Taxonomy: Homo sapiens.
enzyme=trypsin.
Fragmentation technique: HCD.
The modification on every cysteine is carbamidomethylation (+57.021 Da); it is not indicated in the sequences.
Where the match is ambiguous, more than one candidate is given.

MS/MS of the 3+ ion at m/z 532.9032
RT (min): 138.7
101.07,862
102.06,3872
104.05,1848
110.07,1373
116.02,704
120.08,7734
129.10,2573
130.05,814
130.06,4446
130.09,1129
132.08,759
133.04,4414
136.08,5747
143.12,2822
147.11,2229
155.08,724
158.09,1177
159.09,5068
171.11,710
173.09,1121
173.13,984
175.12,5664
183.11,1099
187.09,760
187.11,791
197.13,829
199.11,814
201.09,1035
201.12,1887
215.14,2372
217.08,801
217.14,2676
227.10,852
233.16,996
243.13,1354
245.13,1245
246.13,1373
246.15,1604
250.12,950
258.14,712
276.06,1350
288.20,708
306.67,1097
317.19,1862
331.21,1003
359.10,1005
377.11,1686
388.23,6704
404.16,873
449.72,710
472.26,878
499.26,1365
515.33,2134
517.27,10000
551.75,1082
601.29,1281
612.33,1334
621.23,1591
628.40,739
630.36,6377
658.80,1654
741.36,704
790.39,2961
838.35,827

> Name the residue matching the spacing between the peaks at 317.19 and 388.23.
A residue mass of 71.04, that of alanine (A), matches the observed gap of 71.04.

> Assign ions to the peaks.
517.27: y5 | 388.23: y4 | 630.36: y6 | 175.12: y1 | 159.09: imm(W) | 133.04: imm(C(cam)) | 102.06: imm(E) | 790.39: y7 | 217.14: a2 | 317.19: y3 | 104.05: imm(M) | 377.11: internal CDT | 246.15: y2 | 621.23: b5 | 499.26: y5-H2O | 245.13: b2 | 158.09: y1-NH3 | 359.10: internal CDT-H2O

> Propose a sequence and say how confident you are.
  MLCDTWCIEAAAR, 99%

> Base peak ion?
m/z 517.27 is identified as y5, representing the last 5 residues (EAAAR), charge 1+.

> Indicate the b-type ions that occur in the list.
b2 and b5.